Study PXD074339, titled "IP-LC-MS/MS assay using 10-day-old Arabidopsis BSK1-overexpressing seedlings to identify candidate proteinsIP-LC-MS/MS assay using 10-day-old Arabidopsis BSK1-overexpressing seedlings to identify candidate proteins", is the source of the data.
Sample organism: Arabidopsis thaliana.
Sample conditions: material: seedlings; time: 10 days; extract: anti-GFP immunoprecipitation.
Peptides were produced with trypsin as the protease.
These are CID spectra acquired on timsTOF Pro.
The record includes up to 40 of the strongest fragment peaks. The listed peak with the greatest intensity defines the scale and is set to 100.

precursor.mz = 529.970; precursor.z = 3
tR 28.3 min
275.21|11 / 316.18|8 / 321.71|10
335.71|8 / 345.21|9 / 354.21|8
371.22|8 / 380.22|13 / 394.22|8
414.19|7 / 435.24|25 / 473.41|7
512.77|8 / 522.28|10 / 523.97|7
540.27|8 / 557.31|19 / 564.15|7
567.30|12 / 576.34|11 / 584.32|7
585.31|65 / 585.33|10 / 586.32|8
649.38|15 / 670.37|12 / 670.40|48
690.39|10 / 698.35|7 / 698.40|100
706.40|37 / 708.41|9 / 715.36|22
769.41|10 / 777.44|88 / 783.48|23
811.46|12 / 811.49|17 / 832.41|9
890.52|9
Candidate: IERGELLAGTLC(cam)KK, secure
Elemental formula: C68H122N20O21S
Backbone bonds with an ion: 7 of 13
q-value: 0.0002
Precursor neutral mass: 1586.888 Da
Order taken from the database: I1-E5, T10-L11
Fragment ions: 275.21 (y2); 316.18 (y5-H2O++); 380.22 (y7-H2O++); 435.24 (y3); 523.97 (prec-H2O+++); 567.30 (b5-H2O); 585.31 (b5); 586.32 (y11-H2O++); 649.38 (y5); 670.40 (a6); 698.40 (b6); 706.40 (y6); 777.44 (y7); 783.48 (a7); 811.46 (b7); 890.52 (y8)